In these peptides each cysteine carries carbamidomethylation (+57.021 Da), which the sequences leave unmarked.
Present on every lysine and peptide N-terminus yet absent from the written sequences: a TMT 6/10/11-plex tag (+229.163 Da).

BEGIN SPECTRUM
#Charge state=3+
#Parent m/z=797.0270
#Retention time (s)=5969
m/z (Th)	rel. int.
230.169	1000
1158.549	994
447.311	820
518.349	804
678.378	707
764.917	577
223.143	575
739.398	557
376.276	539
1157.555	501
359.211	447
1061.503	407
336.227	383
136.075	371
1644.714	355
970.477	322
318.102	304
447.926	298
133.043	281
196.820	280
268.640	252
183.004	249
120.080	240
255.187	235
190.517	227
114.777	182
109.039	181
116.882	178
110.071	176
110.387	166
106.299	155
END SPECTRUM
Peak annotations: y1 +K at 376.276, y2 +A at 447.311, y3 +A at 518.349, y4 +C at 678.378, y6 +YE at 970.477, b1 +E at 359.211, b4 +PPW at 739.398, imm(C(cam)) at 133.043, imm(Y) at 136.075, cleaved tag at 230.169
Candidate sequences:
- EPPWCDGSTCYECAAK - 90%
Mods: only the fixed ones; Formula: C96[13C]8H155N23[15N]2O33S3; Monoisotopic mass: 2388.0590 Da; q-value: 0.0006; Taxon: Felis catus

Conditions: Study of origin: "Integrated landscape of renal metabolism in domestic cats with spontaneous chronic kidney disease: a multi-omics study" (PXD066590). Sample organism: Felis catus. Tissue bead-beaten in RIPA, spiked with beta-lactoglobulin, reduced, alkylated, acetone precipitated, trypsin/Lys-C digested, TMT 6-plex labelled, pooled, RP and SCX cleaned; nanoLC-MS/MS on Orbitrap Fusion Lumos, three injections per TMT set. The sample: material: kidney cortex. The peptides come from proteins digested with trypsin. Analysis was carried out on Orbitrap Fusion Lumos.